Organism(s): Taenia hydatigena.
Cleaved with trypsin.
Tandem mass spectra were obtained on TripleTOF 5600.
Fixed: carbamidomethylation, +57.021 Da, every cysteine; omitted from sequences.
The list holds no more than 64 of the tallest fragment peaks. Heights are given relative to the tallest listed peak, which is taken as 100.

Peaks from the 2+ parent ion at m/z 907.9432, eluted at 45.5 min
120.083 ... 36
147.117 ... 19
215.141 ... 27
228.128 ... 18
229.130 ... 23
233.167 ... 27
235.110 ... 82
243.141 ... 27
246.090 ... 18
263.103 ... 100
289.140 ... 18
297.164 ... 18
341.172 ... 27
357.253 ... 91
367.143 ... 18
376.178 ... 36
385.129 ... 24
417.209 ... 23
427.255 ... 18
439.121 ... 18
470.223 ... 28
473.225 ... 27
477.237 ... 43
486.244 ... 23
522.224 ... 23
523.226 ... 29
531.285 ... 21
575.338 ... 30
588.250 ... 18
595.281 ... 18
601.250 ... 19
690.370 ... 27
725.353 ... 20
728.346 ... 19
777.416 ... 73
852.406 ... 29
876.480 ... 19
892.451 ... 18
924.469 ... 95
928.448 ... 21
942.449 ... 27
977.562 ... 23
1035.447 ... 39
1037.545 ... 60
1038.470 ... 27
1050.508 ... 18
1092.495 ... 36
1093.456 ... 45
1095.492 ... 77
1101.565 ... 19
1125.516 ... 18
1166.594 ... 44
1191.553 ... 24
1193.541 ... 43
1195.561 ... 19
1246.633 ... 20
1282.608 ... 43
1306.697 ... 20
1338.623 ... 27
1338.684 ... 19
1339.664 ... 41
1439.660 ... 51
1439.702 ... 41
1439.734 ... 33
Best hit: DFLTGDELFSDAFPIK (0.99)
Elemental formula: C85H123N17O27 | Matched intensity: 33% | Bond coverage: 8 of 15 | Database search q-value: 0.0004 | Source protein: TCTP domain-containing protein (TASK_LOCUS1742, A0A0R3VWE7) | Protein positions: 6-21
What each peak is:
| m/z | ion |
|---|---|
| 120.083 | Imm-F |
| 235.110 | a2 |
| 263.103 | b2 |
| 357.253 | y3 |
| 477.237 | b4 |
| 690.370 | y6 |
| 777.416 | y7 |
| 924.469 | y8 |
| 1038.470 | b9 |
| 1125.516 | b10 |
| 1166.594 | y10 |
| 1338.684 | y12 |
| 1439.702 | y13 |